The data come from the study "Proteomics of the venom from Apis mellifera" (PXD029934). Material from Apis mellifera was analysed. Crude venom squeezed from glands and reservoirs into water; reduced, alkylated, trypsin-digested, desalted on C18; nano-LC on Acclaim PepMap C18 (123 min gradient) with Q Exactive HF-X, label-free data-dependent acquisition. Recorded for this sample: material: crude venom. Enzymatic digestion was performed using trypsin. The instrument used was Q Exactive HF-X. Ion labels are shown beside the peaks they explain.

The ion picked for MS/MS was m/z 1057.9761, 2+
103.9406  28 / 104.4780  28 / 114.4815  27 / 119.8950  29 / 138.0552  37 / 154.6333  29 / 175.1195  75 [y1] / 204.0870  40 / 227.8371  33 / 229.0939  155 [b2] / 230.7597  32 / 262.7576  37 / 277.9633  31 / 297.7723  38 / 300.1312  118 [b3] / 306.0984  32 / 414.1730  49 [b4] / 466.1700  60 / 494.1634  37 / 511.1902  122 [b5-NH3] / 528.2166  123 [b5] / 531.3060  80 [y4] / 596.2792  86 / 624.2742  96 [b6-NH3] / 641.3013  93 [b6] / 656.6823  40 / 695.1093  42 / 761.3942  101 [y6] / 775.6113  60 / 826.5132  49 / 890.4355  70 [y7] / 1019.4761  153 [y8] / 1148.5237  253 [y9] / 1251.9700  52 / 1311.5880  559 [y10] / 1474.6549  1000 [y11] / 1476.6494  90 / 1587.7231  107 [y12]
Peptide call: [+57.0215]-GNANNIYYEEETEGWLR, probability 0.50
Measured neutral mass: 2113.938 Da